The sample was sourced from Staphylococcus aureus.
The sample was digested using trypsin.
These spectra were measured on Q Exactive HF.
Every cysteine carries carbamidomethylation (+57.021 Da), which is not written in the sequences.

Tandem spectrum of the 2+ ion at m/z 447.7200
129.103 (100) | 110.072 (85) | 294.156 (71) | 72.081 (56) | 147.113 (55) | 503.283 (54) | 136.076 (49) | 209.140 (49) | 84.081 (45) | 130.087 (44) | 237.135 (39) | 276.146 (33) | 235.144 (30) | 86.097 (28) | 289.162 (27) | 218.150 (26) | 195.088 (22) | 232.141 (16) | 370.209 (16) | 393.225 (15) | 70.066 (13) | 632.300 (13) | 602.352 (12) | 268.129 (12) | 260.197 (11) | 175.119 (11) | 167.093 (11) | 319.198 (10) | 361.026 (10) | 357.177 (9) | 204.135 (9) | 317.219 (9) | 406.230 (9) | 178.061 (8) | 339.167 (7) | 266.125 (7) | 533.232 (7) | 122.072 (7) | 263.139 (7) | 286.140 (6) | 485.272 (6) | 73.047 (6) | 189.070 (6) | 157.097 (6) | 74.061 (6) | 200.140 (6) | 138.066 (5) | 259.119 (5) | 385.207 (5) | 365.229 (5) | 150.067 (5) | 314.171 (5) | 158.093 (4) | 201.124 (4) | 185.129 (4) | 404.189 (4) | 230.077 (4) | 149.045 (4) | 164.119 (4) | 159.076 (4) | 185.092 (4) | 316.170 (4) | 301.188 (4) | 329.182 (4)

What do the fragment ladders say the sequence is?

With a charge of 2+, the precursor at m/z 447.7200 amounts to 893.425 Da as a neutral molecule.

In the y series, reading runs from the C-terminus and begins at water plus a proton (19.018):
y1 175.119: +156.101 = R
y2 289.162: +114.043 = N
y3 404.189: +115.027 = D
y4 533.232: +129.043 = E
y5 632.300: +99.068 = V
MH+ exceeds the last y ion by 262.13, corresponding to a gap that fits V + Y (order open)

Together the steps give {262.13}VEDNR, with each open stretch written as its mass.

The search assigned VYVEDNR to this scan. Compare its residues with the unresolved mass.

- VY: calculated 262.132, observed 262.13
Its calculated mass is 893.424 Da, and the precursor gives 893.425.

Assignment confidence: 98%
Peaks accounted for: 175.119 y1 | 289.162 y2 | 404.189 y3 | 533.232 y4 | 632.300 y5 | 263.139 b2 | 158.093 y1-NH3 | 235.144 a2 | 72.081 imm. V | 136.076 imm. Y
Probably mixed in: GVHVPSTAK, 2+, precursor 448.25. Ions: 147.113 y1 | 157.097 b2 | 218.150 y2 | 294.156 b3 | 319.198 y3 | 393.225 b4 | 406.230 y4 | 503.283 y5 | 602.352 y6